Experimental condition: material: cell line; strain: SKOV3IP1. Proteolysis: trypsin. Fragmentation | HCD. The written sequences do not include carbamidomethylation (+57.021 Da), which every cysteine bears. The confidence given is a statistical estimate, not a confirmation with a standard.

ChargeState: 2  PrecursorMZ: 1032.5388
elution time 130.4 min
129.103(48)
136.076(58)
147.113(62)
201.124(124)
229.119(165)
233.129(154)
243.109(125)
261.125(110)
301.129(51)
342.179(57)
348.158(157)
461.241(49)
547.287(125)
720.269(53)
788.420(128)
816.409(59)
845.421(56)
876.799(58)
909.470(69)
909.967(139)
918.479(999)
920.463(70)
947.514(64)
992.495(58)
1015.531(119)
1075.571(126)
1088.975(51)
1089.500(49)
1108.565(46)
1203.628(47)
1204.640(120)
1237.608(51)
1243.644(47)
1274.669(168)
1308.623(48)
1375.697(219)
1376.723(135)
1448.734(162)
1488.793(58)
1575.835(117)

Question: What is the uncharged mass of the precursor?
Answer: The expression (m/z − 1.00728) × 2 evaluates to 2063.063 Da.

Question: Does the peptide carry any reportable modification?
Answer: No reportable modification.

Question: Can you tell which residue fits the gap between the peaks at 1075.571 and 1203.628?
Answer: Gap: 128.057 | Match: glutamine (Q) | Residue mass: 128.059

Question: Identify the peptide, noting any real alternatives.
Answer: VEPYSLTAQQSSLIREDK
Probability correct: 0.99
Lower-ranked matches: none

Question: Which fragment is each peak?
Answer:
- 918.479: y16++
- 1375.697: y12
- 1274.669: y11
- 229.119: b2
- 348.158: internal-PYS
- 233.129: internal-PY-CO
- 909.967: y16-NH3++
- 788.420: y14++
- 1075.571: y9
- 547.287: y4
- 201.124: a2
- 1575.835: y14
- 261.125: internal-PY
- 909.470: y16-H2O++
- 947.514: y8
- 147.113: y1
- 136.076: immonium Y
- 1488.793: y13
- 461.241: internal-PYSL
- 129.103: y1-H2O
- 1203.628: y10

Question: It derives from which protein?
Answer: E3 ubiquitin-protein ligase UHRF1 (UHRF1, Q96T88), residues 671 to 688.